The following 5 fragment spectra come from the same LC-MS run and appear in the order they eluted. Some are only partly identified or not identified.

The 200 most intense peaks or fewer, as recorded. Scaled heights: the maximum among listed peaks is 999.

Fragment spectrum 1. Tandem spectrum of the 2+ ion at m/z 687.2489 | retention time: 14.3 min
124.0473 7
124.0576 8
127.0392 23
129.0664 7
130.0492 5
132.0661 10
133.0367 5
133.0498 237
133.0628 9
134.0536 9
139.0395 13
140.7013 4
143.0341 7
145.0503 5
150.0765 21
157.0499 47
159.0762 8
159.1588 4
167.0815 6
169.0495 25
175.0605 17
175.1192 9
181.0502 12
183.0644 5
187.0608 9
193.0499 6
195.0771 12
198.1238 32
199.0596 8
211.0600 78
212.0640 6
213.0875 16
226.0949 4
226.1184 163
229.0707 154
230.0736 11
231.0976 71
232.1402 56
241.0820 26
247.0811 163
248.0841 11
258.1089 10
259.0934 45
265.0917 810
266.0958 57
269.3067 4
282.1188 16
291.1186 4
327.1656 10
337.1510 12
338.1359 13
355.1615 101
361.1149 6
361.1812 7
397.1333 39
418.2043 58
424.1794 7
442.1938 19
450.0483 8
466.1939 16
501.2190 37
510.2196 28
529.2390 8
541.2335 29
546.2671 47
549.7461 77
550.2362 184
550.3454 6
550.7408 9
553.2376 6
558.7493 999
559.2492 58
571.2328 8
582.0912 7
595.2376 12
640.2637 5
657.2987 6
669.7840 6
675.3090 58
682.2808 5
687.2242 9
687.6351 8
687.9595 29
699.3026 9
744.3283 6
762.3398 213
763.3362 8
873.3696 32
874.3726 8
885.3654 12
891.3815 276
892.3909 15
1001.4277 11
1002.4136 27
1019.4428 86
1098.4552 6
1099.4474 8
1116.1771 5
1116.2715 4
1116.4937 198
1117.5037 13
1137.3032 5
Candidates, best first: no peptide assigned

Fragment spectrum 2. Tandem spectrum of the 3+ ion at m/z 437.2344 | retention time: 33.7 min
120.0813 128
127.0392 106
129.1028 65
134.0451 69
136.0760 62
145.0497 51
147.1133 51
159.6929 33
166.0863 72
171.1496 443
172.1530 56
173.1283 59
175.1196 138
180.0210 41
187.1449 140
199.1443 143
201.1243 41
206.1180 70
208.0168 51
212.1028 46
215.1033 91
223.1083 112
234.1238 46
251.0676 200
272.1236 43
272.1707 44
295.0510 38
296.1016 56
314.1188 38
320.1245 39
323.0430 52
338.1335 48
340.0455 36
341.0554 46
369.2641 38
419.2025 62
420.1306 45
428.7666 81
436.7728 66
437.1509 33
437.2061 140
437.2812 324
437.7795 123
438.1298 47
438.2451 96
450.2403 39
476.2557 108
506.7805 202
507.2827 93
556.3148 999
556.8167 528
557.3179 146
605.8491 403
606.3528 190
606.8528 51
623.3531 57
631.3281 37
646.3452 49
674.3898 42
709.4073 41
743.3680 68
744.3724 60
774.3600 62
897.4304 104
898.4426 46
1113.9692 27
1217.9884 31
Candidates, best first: no reliable match

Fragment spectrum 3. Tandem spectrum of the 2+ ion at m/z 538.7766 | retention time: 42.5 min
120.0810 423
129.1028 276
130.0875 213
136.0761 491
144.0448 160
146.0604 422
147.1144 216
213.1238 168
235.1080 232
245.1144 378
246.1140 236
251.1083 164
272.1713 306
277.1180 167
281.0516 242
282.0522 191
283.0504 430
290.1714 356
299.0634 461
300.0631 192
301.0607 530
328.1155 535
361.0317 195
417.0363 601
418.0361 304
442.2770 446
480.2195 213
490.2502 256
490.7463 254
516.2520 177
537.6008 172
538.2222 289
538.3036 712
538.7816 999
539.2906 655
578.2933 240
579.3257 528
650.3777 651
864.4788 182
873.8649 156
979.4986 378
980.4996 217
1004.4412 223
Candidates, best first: no confident match

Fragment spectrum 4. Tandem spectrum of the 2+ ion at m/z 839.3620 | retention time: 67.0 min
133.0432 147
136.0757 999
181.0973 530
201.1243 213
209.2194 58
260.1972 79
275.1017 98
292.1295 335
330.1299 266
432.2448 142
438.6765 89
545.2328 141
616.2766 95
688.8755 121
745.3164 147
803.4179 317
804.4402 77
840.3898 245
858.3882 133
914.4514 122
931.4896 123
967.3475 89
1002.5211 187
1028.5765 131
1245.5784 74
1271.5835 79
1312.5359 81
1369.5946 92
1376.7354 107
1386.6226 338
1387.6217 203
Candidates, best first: unassigned

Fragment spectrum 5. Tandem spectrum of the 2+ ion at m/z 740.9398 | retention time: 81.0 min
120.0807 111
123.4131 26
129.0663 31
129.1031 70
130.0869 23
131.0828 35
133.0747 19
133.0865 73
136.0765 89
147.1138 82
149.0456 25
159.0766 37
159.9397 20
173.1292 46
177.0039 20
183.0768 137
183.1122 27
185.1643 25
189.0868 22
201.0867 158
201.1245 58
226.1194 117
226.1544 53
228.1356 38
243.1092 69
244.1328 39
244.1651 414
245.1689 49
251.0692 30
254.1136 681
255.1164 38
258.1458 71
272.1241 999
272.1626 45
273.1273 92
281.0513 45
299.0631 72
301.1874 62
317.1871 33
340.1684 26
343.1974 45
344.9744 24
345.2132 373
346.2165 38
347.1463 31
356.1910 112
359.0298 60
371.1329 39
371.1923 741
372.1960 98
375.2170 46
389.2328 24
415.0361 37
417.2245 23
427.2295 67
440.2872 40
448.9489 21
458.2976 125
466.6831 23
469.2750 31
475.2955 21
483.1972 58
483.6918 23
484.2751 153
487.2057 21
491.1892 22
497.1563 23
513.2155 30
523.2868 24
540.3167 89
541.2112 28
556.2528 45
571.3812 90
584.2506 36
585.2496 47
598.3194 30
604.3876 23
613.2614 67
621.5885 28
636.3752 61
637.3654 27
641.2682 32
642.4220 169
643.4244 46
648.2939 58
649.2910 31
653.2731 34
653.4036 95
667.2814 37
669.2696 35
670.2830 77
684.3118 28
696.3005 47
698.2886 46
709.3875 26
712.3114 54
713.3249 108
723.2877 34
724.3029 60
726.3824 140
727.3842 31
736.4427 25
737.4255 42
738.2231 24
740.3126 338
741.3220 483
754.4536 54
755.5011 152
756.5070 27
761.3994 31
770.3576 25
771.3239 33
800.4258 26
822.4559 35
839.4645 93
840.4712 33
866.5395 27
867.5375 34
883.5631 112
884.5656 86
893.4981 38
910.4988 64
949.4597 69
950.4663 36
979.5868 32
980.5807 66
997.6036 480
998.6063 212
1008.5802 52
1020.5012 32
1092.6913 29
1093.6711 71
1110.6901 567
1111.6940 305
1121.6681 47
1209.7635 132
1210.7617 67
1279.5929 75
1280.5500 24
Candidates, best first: not identified

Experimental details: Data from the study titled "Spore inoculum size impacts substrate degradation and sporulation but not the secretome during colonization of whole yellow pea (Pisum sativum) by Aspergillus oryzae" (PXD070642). The study covers Lathyrus oleraceus and Aspergillus oryzae RIB40. The study asks how spore inoculum size affects solid-state fermentation of whole yellow pea by Aspergillus oryzae, grown for 7 days. Aqueous extracts of colonized peas from different inoculum sizes were compared by secretome proteomics, alongside enzyme assays, colonization, biomass loss and sporulation. Aqueous extracts of colonized peas; SDC lysis, TCEP/CAA reduction-alkylation, Lys-C/trypsin digestion, C18 cleanup; nanoLC C18 85 min gradient, Orbitrap Exploris 480 DDA HCD, technical triplicates. Conditions of this sample: material: aqueous extract of colonized pea; time: 7 days; medium: whole yellow pea (solid-state fermentation). Proteins were digested with trypsin. The instrument used was Orbitrap Exploris 480.